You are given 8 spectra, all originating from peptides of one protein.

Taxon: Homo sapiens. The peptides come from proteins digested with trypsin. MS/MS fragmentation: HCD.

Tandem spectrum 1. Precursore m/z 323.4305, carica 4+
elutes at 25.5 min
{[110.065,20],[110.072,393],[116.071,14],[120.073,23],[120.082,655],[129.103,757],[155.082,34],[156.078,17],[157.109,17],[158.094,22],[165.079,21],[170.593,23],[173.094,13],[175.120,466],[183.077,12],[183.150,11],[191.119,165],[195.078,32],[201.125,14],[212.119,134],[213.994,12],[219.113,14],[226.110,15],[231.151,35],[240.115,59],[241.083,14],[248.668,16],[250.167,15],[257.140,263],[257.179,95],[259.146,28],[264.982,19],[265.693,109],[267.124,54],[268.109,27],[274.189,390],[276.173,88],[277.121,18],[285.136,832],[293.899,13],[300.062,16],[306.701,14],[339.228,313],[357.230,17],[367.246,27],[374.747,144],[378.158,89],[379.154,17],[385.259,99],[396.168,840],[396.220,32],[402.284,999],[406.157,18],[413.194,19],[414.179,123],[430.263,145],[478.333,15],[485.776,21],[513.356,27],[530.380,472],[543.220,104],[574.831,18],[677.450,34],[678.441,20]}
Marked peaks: y1 (175.120), y2 (274.189), y3 (402.284), y4 (530.380), y4^2 (265.693), y5 (677.450), y5^2 (339.228), y6^2 (374.747), y6^3 (250.167), b2 (285.136), b3 (414.179), b4 (543.220), y1-H2O (157.109), y1-NH3 (158.094), y3-NH3 (385.259), y4-NH3 (513.356), y4-NH3^2 (257.179), y7-H2O^2 (430.263), b2-H2O (267.124), b3-H2O (396.168), a2 (257.140), int(AF-CO) (191.119), int(AF) (219.113), int(FK) (276.173), int(FE) (277.121), imm H (110.072), imm F (120.082)
Best candidate: HFEEAFKKVR (99%)

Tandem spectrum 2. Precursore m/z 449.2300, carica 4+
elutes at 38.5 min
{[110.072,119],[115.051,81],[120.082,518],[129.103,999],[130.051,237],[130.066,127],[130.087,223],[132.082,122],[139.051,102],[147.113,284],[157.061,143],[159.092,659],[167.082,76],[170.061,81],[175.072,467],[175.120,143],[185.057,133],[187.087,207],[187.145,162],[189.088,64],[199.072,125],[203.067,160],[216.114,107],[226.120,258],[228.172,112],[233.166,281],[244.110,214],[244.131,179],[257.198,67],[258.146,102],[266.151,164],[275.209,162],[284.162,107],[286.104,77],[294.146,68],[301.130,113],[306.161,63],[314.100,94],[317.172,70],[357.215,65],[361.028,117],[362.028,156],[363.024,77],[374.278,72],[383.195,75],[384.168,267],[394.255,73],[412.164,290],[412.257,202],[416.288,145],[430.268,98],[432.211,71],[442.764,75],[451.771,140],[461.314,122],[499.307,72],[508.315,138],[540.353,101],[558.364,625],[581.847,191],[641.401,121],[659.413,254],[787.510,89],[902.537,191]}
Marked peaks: y1 (147.113), y2 (275.209), y3 (374.278), y4 (461.314), y5 (558.364), y6 (659.413), y7 (787.510), y7^2 (394.255), y8 (902.537), y8^2 (451.771), y9^2 (508.315), y10^2 (581.847), b2 (203.067), y1-H2O (129.103), y1-NH3 (130.087), y2-H2O (257.198), y5-H2O (540.353), y6-H2O (641.401), y8-H2O^2 (442.764), y9-H2O^2 (499.307), b2-H2O (185.057), b3-H2O (314.100), a2 (175.072), int(GG) (115.051), int(GW-CO) (216.114), int(VK) (228.172), int(GW) (244.110), int(DK) (244.131), int(PSV-H2O) (266.151), int(PSV) (284.162), int(GGW) (301.130), int(IDK) (357.215), int(PSVK) (412.257), imm F (120.082), imm W (159.092)
Best candidate: DSEGGWFIDKTPSVKK (90%)

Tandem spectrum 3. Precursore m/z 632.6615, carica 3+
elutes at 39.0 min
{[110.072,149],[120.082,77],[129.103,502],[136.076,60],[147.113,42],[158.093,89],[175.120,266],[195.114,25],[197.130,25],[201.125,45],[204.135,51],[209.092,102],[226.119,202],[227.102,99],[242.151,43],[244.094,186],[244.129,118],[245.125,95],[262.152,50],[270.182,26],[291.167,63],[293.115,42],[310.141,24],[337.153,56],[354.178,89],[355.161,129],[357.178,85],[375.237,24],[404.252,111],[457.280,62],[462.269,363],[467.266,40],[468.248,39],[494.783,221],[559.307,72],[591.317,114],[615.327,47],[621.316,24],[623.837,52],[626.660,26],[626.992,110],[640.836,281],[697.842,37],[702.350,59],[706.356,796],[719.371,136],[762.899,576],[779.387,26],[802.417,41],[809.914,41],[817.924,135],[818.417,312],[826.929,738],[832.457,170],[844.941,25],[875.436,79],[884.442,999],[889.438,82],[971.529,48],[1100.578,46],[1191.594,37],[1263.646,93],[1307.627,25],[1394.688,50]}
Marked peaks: y1 (175.120), y2 (262.152), y3 (375.237), y4 (462.269), y5 (591.317), y6 (719.371), y7 (832.457), y8^2 (494.783), y9^2 (559.307), y10^2 (640.836), y11^2 (706.356), y12^2 (762.899), y13^2 (826.929), y14^2 (884.442), b2 (244.129), b6 (779.387), b13^2 (817.924), y1-NH3 (158.093), y2-NH3 (245.125), y6-NH3 (702.350), y8-NH3 (971.529), y9-NH3 (1100.578), y10-NH3 (1263.646), y11-NH3 (1394.688), y11-NH3^2 (697.842), y13-NH3^2 (818.417), y14-H2O^2 (875.436), b2-H2O (226.119), b2-NH3 (227.102), b3-H2O (354.178), b3-NH3 (355.161), b4-H2O (467.266), b4-NH3 (468.248), precursor-H2O^3 (626.660), precursor-NH3^3 (626.992), int(SL) (201.125), int(QI) (242.151), int(DQ) (244.094), int(YE) (293.115), int(DQI) (357.178), imm Y (136.076)
Best candidate: KDQIMYERLQESLSR (99%)

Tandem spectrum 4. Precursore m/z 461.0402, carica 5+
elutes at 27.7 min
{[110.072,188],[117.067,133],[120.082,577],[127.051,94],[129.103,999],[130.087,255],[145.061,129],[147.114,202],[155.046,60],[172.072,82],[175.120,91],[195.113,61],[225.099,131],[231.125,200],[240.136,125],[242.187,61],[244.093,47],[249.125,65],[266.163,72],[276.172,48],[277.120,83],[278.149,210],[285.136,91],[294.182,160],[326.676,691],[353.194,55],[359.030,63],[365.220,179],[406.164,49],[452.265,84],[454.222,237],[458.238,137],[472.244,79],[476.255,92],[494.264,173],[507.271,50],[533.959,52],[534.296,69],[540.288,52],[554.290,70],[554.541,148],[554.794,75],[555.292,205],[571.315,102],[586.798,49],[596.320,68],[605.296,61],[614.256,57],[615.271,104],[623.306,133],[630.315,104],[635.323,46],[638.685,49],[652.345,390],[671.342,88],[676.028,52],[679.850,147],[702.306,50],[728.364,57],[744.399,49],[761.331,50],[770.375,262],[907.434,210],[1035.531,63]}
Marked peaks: y1 (147.114), y2 (294.182), y3 (365.220), y4 (494.264), y5 (623.306), y6 (770.375), y7 (907.434), y7^2 (454.222), y8 (1035.531), y9^2 (586.798), y10^2 (630.315), y11^2 (679.850), y13^3 (533.959), y16^3 (638.685), b2 (145.061), b7 (702.306), b9^2 (472.244), y1-H2O (129.103), y1-NH3 (130.087), y2-H2O (276.172), y4-H2O (476.255), y5-H2O (605.296), y11-NH3^2 (671.342), b2-H2O (127.051), a2 (117.067), int(GN) (172.072), int(SH) (225.099), int(LK) (242.187), int(NE) (244.093), int(FE-CO) (249.125), int(HK) (266.163), int(FE) (277.120), int(HF) (285.136), int(SHK) (353.194), int(FEE) (406.164), int(KVSH) (452.265), imm H (110.072), imm F (120.082), y13^3 13C (534.296)
Best candidate: SGNEKGELKVSHKHFEEAFK (99%)

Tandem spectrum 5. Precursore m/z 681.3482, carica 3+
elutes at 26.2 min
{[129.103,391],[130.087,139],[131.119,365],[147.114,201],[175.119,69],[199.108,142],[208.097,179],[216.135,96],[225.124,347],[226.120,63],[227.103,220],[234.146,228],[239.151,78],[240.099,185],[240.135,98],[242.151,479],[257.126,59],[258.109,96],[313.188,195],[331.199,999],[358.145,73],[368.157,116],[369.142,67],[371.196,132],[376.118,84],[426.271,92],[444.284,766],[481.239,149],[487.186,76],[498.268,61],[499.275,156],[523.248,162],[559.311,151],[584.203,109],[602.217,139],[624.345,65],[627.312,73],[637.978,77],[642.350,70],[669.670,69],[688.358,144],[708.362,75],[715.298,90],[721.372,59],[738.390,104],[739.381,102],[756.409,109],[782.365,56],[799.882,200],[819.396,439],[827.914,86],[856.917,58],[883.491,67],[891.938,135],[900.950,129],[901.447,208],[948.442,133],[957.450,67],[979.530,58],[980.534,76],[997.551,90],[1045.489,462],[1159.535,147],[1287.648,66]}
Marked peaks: y1 (147.114), y2 (234.146), y3 (331.199), y4 (444.284), y5 (559.311), y6 (688.358), y7 (819.396), y8 (948.442), y9 (1045.489), y9^2 (523.248), y10 (1159.535), y11 (1287.648), y12^2 (708.362), y15^2 (900.950), b2 (242.151), b3 (371.196), b5 (627.312), b7 (883.491), b8 (997.551), b8^2 (499.275), b13^2 (799.882), y1-H2O (129.103), y1-NH3 (130.087), y2-H2O (216.135), y3-H2O (313.188), y4-H2O (426.271), y14-NH3^2 (827.914), y15-H2O^2 (891.938), b2-NH3 (225.124), b4-H2O (481.239), b6-NH3 (738.390), b8-H2O (979.530), b8-NH3 (980.534), int(PE-CO) (199.108), int(PE) (227.103), int(QE-H2O) (240.099), int(QQ) (257.126), int(QE) (258.109), int(PEM) (358.145), int(MED) (376.118), int(PEME) (487.186), int(PEMED) (602.217), int(PEMEDL) (715.298), y15^2 13C (901.447)
Best candidate: LQEQQKKNPEMEDLPSK (99%)

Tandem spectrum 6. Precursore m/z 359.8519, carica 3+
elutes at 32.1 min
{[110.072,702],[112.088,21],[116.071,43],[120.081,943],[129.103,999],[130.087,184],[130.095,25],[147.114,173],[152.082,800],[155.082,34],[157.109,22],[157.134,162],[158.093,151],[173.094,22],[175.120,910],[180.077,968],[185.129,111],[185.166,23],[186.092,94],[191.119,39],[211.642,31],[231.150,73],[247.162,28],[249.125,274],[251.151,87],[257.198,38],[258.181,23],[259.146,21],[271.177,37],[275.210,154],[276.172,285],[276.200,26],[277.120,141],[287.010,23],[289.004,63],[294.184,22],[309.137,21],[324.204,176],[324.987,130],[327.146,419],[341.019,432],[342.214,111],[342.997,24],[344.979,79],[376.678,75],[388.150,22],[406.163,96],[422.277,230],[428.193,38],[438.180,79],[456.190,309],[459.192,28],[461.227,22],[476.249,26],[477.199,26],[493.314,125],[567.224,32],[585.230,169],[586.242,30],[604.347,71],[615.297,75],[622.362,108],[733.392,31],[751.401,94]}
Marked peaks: y1 (147.114), y2 (275.210), y3 (422.277), y3^2 (211.642), y4 (493.314), y4^2 (247.162), y5 (622.362), y6 (751.401), b1 (180.077), b2 (327.146), b3 (456.190), b4 (585.230), y1-H2O (129.103), y1-NH3 (130.087), y2-H2O (257.198), y2-NH3 (258.181), y5-H2O (604.347), y6-H2O (733.392), b2-H2O (309.137), b3-H2O (438.180), b4-H2O (567.224), a1 (152.082), a3 (428.193), int(FE-CO) (249.125), int(FK) (276.172), int(FE) (277.120), int(FEE-H2O) (388.150), int(FEE) (406.163), int(EAFK) (476.249), int(FEEA) (477.199), imm H (110.072), imm F (120.081)
Best candidate: (ac)-HFEEAFKK (99%)

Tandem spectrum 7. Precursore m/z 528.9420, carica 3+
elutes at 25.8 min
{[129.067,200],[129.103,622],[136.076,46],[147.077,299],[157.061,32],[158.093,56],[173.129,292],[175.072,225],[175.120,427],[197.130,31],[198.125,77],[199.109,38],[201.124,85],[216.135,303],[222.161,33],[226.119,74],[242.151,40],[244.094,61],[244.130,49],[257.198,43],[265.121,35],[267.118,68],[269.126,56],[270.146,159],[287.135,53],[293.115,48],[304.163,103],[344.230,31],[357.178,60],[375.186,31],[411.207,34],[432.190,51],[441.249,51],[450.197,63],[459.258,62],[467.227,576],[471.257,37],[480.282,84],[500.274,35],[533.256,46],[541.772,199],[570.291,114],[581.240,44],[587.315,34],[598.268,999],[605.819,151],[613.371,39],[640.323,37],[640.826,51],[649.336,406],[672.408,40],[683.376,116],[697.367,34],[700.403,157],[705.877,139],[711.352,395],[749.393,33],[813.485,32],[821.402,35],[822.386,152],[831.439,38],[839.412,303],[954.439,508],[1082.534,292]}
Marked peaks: y1 (175.120), y2 (304.163), y3 (467.227), y4 (598.268), y5 (711.352), y6 (839.412), y7 (954.439), y8 (1082.534), y8^2 (541.772), y9^2 (605.819), y10^2 (649.336), y11^2 (705.877), y12^2 (749.393), b2 (175.072), b4 (375.186), y1-NH3 (158.093), y2-NH3 (287.135), y3-NH3 (450.197), y4-NH3 (581.240), y6-H2O (821.402), y6-NH3 (822.386), y6-H2O^2 (411.207), y8-NH3^2 (533.256), y10-NH3^2 (640.826), y11-NH3^2 (697.367), b2-H2O (157.061), b3-H2O (270.146), b4-H2O (357.178), b6-H2O (613.371), a2 (147.077), int(SI-CO) (173.129), int(SK-H2O) (198.125), int(SI) (201.124), int(SK) (216.135), int(QI) (242.151), int(DQ) (244.094), int(KD) (244.130), int(KK) (257.198), int(YE-CO) (265.121), int(YE) (293.115), int(SKK) (344.230), int(SKKD) (459.258), imm Y (136.076)
Best candidate: SSISKKDQIMYER (99%)

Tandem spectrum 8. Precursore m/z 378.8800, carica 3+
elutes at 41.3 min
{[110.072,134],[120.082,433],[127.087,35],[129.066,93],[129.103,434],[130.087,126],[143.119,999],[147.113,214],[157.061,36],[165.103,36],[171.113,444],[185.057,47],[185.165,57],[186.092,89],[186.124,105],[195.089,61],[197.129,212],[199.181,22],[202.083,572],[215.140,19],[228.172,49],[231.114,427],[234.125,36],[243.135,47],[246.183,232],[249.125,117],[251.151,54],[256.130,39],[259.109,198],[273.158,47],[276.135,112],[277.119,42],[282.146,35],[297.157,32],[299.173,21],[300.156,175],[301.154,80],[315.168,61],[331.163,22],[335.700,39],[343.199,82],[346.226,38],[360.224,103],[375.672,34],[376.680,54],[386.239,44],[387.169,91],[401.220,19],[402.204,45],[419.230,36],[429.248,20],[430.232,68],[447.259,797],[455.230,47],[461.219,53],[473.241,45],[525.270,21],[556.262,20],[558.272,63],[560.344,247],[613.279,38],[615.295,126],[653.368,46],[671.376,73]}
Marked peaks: y1 (147.113), y2 (246.183), y3 (360.224), y4 (447.259), y5 (560.344), b2 (171.113), b3 (300.156), y1-H2O (129.103), y1-NH3 (130.087), y2-H2O (228.172), y3-NH3 (343.199), y4-H2O (429.248), y4-NH3 (430.232), y6-NH3 (671.376), y6-H2O^2 (335.700), b3-H2O (282.146), a2 (143.119), int(SN) (202.083), int(LE-CO) (215.140), int(LE) (243.135), int(EF-CO) (249.125), int(EF-H2O) (259.109), int(FQ) (276.135), int(EF) (277.119), int(ISN-H2O) (297.157), int(SNV) (301.154), int(ISN) (315.168), imm F (120.082)
Best candidate: GLEFQISNVK (99%)

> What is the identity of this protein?
Nuclear valosin-containing protein-like (NVL, O15381).

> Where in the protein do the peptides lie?
DSEGGWFIDKTPSVKK (168-183), GLEFQISNVK (254-263), LQEQQKKNPEMEDLPSK (493-509), SGNEKGELKVSHKHFEEAFK (814-833), HFEEAFKK (827-834), HFEEAFKKVR (827-836), SSISKKDQIMYER (837-849), KDQIMYERLQESLSR (842-856).

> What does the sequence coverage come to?
The coverage comes to 86 of 856 residues, or 10%.